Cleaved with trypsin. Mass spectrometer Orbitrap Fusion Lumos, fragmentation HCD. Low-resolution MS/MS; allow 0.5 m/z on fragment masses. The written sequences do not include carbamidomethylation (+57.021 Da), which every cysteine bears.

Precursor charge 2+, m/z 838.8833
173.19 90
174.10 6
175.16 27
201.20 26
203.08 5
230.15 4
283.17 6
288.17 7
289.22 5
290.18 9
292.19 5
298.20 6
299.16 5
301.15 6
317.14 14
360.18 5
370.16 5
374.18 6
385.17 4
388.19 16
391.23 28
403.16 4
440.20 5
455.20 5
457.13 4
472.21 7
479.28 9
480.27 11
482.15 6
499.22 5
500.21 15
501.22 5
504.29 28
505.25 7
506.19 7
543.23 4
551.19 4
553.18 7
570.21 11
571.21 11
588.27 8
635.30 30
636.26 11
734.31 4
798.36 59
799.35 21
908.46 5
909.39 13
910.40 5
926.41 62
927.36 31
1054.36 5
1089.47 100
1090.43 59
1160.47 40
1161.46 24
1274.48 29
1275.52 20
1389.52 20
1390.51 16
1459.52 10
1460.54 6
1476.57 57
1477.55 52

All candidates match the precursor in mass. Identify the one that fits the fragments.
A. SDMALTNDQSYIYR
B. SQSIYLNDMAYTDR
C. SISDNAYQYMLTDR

The answer is C, SISDNAYQYMLTDR. The number of matched b and y ions is 2 for A, 3 for B and 16 for C.

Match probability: 99%
Fragment assignments: a2 = 173.19, y1 = 175.16, b2 = 201.20, b3 = 288.17, y2 = 290.18, y3-NH3 = 374.18, b4-H2O = 385.17, y3 = 391.23, b4 = 403.16, b5-H2O = 499.22, b5-NH3 = 500.21, b5-NH3 isotope = 501.22, y4 = 504.29, y4 isotope = 505.25, b6-H2O = 570.21, b6 = 588.27, y5 = 635.30, y5 isotope = 636.26, b7-NH3 = 734.31, y6 = 798.36, y6 isotope = 799.35, y7-H2O = 908.46, y7-NH3 = 909.39, y7-NH3 isotope = 910.40, y7 = 926.41, y7 isotope = 927.36, y8 = 1089.47, y8 isotope = 1090.43, y9 = 1160.47, y9 isotope = 1161.46, y10 = 1274.48, y10 isotope = 1275.52, y11 = 1389.52, y11 isotope = 1390.51, y12-NH3 = 1459.52, y12-NH3 isotope = 1460.54, y12 = 1476.57, y12 isotope = 1477.55